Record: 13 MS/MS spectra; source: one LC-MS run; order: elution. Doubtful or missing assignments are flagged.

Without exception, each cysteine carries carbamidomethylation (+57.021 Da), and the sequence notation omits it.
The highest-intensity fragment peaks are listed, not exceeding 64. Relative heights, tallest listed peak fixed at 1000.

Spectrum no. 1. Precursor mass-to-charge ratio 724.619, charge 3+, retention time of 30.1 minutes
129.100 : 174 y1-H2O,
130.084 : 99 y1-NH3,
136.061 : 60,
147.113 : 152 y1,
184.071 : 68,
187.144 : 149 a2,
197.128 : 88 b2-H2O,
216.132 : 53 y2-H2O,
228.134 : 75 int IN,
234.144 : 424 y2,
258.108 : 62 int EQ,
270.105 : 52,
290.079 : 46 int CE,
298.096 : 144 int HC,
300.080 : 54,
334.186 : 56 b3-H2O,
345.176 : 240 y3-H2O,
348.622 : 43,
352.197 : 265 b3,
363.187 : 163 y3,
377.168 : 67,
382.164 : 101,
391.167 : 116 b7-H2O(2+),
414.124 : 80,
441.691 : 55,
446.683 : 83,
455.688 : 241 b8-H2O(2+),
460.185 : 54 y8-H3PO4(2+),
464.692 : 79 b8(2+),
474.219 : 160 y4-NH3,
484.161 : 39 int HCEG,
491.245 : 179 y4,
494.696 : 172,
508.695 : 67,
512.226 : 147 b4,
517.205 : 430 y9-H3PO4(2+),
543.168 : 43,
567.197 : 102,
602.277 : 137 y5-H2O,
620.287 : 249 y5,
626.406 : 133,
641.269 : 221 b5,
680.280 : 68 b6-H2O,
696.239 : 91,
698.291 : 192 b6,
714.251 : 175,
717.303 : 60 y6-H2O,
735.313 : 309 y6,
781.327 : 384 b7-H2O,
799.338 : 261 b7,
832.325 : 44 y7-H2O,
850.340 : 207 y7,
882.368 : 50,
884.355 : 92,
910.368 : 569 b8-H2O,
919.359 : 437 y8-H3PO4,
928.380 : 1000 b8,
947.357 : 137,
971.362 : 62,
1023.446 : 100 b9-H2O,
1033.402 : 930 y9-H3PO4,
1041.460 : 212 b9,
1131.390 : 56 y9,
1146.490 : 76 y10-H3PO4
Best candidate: TLHCEGTEINS[Phospho]DDEQESK
Chance of being right: 99%
Formula: C82H131N24O41PS | Cleavages seen: 14 of 17 | Protein: Condensin complex subunit 3 (NCAPG, Q9BPX3)

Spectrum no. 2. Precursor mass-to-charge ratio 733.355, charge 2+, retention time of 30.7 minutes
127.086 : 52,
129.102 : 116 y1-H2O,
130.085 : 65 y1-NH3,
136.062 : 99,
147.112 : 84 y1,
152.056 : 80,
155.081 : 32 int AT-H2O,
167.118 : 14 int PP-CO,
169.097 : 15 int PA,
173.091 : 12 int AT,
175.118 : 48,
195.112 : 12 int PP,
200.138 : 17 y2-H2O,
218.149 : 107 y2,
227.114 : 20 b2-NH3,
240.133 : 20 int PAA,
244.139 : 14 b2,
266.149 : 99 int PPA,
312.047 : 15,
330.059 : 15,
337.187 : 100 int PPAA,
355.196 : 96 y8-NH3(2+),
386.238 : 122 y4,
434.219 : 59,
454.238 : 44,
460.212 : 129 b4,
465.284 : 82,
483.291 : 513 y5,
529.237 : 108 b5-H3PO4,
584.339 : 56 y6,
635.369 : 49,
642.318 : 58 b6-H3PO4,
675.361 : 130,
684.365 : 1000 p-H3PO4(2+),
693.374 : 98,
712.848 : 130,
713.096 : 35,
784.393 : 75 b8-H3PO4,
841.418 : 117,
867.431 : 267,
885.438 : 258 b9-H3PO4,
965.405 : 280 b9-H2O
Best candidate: SRTDS[Phospho]LAATPPAAK
Chance of being right: 98%
Formula: C58H101N18O24P | Cleavages seen: 7 of 13 | Protein: Insulin receptor substrate 2 (IRS2, Q9Y4H2)

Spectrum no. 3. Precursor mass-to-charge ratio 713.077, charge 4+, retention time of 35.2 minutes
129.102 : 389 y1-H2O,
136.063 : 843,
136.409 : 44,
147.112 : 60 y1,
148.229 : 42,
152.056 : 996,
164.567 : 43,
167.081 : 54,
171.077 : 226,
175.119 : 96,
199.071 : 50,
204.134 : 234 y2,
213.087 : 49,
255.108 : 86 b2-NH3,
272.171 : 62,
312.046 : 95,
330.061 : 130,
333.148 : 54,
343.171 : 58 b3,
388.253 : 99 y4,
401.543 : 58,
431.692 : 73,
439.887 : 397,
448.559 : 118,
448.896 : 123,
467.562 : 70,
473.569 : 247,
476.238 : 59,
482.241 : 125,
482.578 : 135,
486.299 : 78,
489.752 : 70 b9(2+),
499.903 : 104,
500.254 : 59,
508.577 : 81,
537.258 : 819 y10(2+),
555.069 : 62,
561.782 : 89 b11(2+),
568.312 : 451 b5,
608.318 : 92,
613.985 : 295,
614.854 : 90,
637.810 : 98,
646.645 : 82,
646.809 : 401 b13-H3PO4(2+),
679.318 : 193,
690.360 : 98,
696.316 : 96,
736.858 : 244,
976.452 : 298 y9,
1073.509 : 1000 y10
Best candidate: DRAPKPPTDGSTS[Phospho]PTSTPSEDQEALGK
Chance of being right: 65%
Lower-ranked matches: DRAPKPPTDGST[Phospho]SPTSTPSEDQEALGK [10%]; DRAPKPPTDGS[Phospho]TSPTSTPSEDQEALGK [5%]

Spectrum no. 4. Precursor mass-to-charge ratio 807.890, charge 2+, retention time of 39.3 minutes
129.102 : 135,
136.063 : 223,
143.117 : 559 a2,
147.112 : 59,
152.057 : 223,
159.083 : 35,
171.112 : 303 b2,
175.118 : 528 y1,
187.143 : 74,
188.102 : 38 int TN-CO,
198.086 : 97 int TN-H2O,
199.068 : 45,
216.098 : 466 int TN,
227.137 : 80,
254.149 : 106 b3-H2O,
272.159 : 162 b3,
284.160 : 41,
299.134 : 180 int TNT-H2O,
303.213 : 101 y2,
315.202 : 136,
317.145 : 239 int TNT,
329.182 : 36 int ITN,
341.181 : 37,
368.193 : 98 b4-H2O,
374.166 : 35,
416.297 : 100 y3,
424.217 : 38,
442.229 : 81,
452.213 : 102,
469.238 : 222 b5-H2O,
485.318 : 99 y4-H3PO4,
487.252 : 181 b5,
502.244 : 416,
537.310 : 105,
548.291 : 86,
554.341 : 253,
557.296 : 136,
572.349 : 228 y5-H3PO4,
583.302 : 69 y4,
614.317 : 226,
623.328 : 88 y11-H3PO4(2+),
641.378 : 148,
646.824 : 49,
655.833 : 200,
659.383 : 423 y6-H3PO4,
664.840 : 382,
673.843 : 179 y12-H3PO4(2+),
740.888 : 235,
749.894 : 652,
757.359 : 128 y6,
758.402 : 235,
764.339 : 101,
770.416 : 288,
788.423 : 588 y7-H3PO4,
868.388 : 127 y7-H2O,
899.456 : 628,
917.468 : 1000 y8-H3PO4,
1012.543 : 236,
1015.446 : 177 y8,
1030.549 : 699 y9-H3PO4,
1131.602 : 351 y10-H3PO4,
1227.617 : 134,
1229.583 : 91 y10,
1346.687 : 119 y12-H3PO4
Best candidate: GITNTLEESSS[Phospho]LKR
Chance of being right: 95%
Formula: C63H112N19O28P | Cleavages seen: 10 of 13 | Protein: DNA excision repair protein ERCC-5 (ERCC5, P28715)

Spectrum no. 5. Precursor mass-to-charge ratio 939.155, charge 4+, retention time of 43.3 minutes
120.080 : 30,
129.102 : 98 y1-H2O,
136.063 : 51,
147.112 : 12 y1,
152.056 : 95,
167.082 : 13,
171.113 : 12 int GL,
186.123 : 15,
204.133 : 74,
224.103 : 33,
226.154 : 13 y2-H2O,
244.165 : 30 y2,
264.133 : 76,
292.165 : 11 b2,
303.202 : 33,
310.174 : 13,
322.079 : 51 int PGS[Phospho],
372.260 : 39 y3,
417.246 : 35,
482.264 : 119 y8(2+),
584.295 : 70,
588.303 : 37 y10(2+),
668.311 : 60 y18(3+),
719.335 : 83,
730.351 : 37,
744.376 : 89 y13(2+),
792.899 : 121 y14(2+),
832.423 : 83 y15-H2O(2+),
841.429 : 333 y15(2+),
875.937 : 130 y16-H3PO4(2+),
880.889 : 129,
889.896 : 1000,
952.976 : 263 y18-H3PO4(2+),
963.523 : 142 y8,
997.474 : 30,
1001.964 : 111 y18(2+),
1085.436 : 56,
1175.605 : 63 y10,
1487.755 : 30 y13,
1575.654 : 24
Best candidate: KYS[Phospho]SSVSEQDSGLDGMPGS[Phospho]PPPSQPDPEHLDKPK
Chance of being right: 25%
Lower-ranked matches: KYSS[Phospho]SVSEQDSGLDGMPGS[Phospho]PPPSQPDPEHLDKPK [20%]; KYSSS[Phospho]VSEQDSGLDGMPGS[Phospho]PPPSQPDPEHLDKPK [15%]; KYSSSVS[Phospho]EQDSGLDGMPGS[Phospho]PPPSQPDPEHLDKPK [15%]

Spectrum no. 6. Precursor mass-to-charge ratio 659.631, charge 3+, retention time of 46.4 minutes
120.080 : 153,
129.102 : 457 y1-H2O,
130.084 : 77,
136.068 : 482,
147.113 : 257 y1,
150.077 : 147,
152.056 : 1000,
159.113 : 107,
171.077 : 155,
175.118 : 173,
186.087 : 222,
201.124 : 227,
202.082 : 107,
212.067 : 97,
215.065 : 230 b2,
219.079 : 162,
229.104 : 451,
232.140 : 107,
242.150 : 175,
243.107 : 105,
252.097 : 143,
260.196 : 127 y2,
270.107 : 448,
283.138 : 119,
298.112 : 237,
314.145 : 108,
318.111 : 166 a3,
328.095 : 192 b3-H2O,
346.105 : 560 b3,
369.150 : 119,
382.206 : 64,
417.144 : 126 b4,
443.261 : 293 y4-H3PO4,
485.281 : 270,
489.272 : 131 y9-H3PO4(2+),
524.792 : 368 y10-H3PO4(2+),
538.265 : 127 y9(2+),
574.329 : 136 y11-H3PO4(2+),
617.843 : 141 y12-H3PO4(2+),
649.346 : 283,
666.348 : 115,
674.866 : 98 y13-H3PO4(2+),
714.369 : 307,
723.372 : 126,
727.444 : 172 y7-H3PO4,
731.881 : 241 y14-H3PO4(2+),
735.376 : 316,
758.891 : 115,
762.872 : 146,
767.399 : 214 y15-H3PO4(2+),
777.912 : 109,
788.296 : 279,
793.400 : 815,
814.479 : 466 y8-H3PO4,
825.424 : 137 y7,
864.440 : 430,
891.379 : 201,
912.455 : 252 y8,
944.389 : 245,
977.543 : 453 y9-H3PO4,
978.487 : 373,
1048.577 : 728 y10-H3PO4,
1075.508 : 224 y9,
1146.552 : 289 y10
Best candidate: [Acetyl]-GDMANNSVAYSGVKNS[Phospho]LK
Chance of being right: 99%
Formula: C79H130N23O32PS | Cleavages seen: 9 of 17 | Protein: Plasma membrane calcium-transporting ATPase 1 (ATP2B1, P20020)

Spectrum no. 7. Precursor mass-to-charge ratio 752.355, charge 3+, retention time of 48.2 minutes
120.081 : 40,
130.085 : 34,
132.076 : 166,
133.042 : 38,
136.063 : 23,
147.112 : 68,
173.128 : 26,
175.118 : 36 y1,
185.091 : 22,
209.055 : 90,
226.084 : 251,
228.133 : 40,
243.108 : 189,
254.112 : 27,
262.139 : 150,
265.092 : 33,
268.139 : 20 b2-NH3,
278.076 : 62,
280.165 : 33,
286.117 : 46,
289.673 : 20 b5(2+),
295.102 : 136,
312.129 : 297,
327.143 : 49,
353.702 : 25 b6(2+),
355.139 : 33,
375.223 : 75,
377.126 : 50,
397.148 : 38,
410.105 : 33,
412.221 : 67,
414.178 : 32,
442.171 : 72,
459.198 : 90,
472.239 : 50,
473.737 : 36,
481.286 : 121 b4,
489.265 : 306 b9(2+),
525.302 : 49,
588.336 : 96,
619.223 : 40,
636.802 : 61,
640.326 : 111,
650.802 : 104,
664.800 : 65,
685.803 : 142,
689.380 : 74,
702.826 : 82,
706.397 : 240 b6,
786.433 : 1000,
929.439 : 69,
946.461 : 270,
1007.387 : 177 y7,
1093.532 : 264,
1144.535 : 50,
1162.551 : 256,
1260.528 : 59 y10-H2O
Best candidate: QRPVPQPSSASLDEY[Phospho]TLMR
Chance of being right: 80%
Lower-ranked matches: QRPVPQPSSASLDEYT[Phospho]LMR [5%]
Protein: Insulin receptor substrate 2 (IRS2, Q9Y4H2)

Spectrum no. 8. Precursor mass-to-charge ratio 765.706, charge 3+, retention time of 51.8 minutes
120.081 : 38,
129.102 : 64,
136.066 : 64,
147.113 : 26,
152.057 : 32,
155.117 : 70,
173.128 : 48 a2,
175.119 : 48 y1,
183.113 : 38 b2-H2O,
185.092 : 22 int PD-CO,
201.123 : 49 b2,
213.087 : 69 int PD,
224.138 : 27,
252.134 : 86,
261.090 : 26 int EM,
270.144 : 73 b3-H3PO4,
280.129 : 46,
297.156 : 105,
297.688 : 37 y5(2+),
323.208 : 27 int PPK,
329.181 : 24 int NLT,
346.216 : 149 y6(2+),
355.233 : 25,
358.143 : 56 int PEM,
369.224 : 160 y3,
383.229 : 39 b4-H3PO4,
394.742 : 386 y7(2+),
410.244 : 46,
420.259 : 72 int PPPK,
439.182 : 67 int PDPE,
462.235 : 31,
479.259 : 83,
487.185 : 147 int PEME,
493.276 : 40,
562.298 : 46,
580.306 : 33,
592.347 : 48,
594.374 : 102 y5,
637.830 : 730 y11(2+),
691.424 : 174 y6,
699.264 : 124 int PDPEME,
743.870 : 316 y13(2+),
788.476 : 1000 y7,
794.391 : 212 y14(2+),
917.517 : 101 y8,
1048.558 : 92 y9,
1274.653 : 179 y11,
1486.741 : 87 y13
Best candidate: LSS[Phospho]LNLTPDPEMEPPPKPPR
Chance of being right: 85%
Lower-ranked matches: LS[Phospho]SLNLTPDPEMEPPPKPPR [10%]
Formula: C98H160N25O34PS | Cleavages seen: 11 of 19 | Protein: [F-actin]-monooxygenase MICAL1 (MICAL1, Q8TDZ2)

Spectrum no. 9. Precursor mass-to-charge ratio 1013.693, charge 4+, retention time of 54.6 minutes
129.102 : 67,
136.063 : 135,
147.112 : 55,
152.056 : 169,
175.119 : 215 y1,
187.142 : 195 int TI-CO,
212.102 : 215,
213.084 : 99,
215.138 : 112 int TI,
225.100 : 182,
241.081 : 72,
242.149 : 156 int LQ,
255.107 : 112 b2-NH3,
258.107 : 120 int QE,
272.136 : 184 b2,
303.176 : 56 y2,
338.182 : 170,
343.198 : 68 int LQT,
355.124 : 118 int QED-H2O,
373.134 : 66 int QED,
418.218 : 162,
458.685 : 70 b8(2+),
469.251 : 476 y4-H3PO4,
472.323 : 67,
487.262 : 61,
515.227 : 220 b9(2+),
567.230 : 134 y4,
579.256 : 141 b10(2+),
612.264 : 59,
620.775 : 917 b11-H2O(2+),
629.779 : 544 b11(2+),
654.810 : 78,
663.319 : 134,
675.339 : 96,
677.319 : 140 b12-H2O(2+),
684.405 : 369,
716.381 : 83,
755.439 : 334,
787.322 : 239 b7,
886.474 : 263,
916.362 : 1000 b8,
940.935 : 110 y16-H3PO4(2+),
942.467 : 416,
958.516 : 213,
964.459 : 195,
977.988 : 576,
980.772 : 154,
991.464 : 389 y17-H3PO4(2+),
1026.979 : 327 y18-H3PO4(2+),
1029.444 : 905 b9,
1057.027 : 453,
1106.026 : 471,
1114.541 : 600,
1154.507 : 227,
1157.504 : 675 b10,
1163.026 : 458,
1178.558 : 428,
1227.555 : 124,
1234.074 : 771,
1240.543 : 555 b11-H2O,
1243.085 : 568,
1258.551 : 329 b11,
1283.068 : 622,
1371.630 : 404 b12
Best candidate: DRPSESDELQTIQEDSAATS[Phospho]ESLDVMASQKRPS[Phospho]QR
Chance of being right: 30%
Lower-ranked matches: DRPSESDELQTIQEDSAATSES[Phospho]LDVMASQKRPS[Phospho]QR [30%]; DRPSESDELQTIQEDSAATSESLDVMAS[Phospho]QKRPS[Phospho]QR [15%]; DRPSESDELQTIQEDSAATS[Phospho]ES[Phospho]LDVMASQKRPSQR [5%]

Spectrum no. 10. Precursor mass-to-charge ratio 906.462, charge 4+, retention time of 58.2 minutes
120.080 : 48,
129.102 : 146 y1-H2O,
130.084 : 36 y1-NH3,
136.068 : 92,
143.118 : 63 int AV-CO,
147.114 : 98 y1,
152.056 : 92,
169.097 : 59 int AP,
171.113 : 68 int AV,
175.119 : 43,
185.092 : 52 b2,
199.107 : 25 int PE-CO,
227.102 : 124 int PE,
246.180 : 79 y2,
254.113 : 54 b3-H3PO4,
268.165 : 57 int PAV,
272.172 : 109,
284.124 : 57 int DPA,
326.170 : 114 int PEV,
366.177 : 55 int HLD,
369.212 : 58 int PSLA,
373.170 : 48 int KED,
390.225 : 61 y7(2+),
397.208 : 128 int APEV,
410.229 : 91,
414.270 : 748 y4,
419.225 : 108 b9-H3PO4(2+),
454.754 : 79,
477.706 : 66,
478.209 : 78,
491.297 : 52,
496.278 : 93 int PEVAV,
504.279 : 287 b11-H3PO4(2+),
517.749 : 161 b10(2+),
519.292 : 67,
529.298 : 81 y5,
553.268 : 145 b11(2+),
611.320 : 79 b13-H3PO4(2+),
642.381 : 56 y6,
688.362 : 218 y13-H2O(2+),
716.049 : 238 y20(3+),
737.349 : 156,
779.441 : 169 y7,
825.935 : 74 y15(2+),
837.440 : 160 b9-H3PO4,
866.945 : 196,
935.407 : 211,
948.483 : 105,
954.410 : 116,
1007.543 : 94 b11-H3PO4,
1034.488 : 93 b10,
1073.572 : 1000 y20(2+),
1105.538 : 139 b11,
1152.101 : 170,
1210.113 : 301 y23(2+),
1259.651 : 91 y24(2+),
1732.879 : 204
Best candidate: SPS[Phospho]SKPSLAVAVDSAPEVAVKEDLETGVHLDPAVK
Chance of being right: 35%
Lower-ranked matches: SPSSKPS[Phospho]LAVAVDSAPEVAVKEDLETGVHLDPAVK [35%]; SPSS[Phospho]KPSLAVAVDSAPEVAVKEDLETGVHLDPAVK [20%]
Protein: Pre-mRNA-processing factor 17 (CDC40, O60508)

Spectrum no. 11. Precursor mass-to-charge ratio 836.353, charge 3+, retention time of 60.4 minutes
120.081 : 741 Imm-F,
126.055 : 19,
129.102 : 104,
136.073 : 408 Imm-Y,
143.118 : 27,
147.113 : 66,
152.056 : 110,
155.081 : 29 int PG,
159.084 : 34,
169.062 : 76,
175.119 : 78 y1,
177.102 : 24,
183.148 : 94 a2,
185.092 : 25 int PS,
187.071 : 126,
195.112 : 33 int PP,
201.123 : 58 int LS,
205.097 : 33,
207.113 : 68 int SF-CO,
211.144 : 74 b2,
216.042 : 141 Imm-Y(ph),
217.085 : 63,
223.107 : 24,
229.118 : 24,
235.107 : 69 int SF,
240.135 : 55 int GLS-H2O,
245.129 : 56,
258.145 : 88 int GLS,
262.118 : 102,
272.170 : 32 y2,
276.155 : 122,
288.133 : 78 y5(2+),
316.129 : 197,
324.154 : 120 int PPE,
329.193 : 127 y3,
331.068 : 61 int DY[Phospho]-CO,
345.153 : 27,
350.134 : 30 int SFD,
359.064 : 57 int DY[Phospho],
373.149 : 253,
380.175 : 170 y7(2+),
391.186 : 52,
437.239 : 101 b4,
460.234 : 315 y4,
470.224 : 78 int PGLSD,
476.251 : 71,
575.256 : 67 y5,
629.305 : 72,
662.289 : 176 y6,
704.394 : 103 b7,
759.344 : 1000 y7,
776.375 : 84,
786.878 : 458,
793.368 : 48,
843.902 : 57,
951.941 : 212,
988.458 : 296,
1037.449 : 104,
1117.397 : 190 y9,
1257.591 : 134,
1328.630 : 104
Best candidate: LPPEPGLSDSYSFDY[Phospho]PSDMGPR
Chance of being right: 55%
Lower-ranked matches: LPPEPGLSDSYS[Phospho]FDYPSDMGPR [20%]; LPPEPGLSDSY[Phospho]SFDYPSDMGPR [15%]; LPPEPGLSDS[Phospho]YSFDYPSDMGPR [5%]
Protein: Isoform 2 of Ribonucleoprotein PTB-binding 1 (RAVER1, Q8IY67-2)

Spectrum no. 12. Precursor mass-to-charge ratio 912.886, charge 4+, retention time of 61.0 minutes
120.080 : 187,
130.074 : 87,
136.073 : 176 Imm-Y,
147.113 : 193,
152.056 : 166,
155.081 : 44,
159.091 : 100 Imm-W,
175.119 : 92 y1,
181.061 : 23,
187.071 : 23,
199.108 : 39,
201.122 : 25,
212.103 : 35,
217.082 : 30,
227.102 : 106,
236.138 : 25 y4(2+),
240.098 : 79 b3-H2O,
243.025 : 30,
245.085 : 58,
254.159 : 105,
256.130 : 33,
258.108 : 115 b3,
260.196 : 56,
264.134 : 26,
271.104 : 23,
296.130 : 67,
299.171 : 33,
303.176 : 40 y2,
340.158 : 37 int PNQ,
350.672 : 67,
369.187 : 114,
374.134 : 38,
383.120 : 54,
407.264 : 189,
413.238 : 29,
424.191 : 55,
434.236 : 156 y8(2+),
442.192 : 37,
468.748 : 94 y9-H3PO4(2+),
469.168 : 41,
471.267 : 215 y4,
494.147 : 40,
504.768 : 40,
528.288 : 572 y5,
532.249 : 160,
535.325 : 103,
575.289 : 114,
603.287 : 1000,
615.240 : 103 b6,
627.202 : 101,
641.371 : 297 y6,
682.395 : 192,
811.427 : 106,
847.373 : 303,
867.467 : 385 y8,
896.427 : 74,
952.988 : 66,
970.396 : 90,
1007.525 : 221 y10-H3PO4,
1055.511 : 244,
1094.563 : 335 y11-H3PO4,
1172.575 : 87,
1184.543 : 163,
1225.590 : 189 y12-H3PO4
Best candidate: GAEQDNPNQYSWGENYAGSSGLMSAS[Phospho]PELGPAQR
Chance of being right: 90%
Formula: C150H223N44O59PS | Cleavages seen: 8 of 33 | Protein: 4'-phosphopantetheine phosphatase (PANK4, Q9NVE7)

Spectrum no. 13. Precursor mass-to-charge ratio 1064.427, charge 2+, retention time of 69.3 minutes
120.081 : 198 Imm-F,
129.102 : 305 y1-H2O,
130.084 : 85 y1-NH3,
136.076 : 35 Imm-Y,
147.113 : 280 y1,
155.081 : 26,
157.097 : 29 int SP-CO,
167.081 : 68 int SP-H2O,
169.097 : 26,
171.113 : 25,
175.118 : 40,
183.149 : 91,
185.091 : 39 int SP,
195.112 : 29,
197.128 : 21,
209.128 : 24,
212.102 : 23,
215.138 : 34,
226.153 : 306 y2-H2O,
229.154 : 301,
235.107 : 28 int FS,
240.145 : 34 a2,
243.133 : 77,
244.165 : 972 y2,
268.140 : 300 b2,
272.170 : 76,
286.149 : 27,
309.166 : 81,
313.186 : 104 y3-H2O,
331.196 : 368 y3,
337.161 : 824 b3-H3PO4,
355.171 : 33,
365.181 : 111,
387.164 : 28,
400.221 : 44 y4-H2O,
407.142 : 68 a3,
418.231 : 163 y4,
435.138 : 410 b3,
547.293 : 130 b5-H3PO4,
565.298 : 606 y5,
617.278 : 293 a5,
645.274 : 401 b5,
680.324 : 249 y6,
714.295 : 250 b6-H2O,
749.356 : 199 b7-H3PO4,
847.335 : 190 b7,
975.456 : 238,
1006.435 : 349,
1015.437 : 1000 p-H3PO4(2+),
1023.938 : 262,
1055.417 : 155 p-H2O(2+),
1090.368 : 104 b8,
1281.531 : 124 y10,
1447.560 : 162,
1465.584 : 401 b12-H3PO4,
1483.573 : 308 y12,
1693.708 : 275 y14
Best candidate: [Gln->pyro-Glu]-QRS[Phospho]PLSDY[Phospho]MNLDFSSPK
Chance of being right: 99%
Formula: C86H132N22O35P2S | Cleavages seen: 11 of 16 | Protein: Insulin receptor substrate 2 (IRS2, Q9Y4H2)

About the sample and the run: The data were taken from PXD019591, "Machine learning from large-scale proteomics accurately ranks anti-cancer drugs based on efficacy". The sample comes from Homo sapiens. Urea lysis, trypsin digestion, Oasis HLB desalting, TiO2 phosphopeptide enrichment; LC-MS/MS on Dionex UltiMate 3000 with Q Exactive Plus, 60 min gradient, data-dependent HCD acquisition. Experimental condition: material: cancer cell line. Protease used: trypsin. Which instrument? Q Exactive Plus.